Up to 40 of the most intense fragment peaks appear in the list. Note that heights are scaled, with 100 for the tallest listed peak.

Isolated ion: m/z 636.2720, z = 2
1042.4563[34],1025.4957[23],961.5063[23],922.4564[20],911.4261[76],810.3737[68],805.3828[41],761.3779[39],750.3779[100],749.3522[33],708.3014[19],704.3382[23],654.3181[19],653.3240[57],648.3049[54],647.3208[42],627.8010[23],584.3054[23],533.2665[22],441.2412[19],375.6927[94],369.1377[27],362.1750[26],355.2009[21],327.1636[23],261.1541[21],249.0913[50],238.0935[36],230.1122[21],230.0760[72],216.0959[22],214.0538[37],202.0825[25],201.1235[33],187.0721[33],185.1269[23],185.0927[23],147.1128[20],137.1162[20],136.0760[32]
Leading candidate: NDMTYNYANR[Label:13C(6)15N(4)]
Reliability: 99%
Next best: none close
Elemental formula: C46[13C]6H76N12[15N]4O19S
Error: +1.4 ppm
Explained intensity: 28%
Backbone bonds with an ion: 6 of 9
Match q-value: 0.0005
Source protein: AT-rich interactive domain-containing protein 1A (ARID1A, O14497)
Fragment annotation: y1+ (185.1269); y4+ (533.2665); y5+ (647.3208); y6+ (810.3737); y7+ (911.4261); y8+ (1042.4563); b2+ (230.0760); a2+ (202.0825); imm(Y) (136.0760)

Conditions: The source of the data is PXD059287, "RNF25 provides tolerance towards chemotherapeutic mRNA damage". Taxonomy: Homo sapiens. The study asks how cells tolerate RNA damage caused by the chemotherapeutic nucleoside analogue azacytidine, and identifies RNF25 as a resistance factor and GCN1/GCN2 as mediators of the integrated stress response. Triple-SILAC-labelled HAP1 cells of different genotypes (control AAVS, RNF25, GCN1 or GCN2 knockout) were treated with cytidine or azacytidine for 4 hours. Labels were pooled, and ubiquitylome (diGly) and phosphoproteome enrichments were analysed. The sample: strain: HAP1; material: cells; dose: 5 µM; time: 4 hours; extract: diGly (ubiquitin remnant) peptide enrichment. Proteolytic enzyme: trypsin. Peptides were fragmented with HCD and the spectra were recorded on Q Exactive Plus.